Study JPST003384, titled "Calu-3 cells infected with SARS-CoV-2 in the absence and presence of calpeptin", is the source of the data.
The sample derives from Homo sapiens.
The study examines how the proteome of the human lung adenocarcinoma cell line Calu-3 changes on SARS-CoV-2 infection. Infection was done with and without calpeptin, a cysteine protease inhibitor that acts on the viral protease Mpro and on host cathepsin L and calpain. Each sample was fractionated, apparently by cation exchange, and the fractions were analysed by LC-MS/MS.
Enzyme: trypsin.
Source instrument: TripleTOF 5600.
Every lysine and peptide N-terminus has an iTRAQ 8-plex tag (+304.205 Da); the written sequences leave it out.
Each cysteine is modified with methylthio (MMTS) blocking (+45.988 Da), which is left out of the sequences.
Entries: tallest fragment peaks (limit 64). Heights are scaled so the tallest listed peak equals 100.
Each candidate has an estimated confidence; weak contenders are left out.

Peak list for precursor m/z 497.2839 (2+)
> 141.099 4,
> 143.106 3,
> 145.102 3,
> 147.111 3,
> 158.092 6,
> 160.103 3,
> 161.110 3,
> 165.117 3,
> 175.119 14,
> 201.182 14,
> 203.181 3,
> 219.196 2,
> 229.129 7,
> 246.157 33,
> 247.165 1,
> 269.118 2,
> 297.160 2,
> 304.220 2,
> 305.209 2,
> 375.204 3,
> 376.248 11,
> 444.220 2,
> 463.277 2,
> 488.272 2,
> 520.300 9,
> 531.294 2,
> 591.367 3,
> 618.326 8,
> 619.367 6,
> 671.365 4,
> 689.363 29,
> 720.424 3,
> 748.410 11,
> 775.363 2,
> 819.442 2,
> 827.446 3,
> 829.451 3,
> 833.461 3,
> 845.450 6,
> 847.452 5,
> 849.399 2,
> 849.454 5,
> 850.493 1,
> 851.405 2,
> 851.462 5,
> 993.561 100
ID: ASGVEAR
Conf.: 99%
Mods: only the fixed ones
Formula: C34[13C]7H72N13[15N]O14
Intensity explained: 63%
Cleavages seen: 6 of 6
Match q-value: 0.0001
Observed mass: 992.553 Da
Fragment annotation: 158.092 [y1-NH3], 175.119 [y1], 229.129 [y2-NH3], 246.157 [y2], 305.209 [cleaved tag], 375.204 [y3], 376.248 [b1], 463.277 [b2], 488.272 [precursor-H2O++], 520.300 [b3], 531.294 [y5], 618.326 [y6], 619.367 [b4], 748.410 [b5], 819.442 [b6], 993.561 [precursor]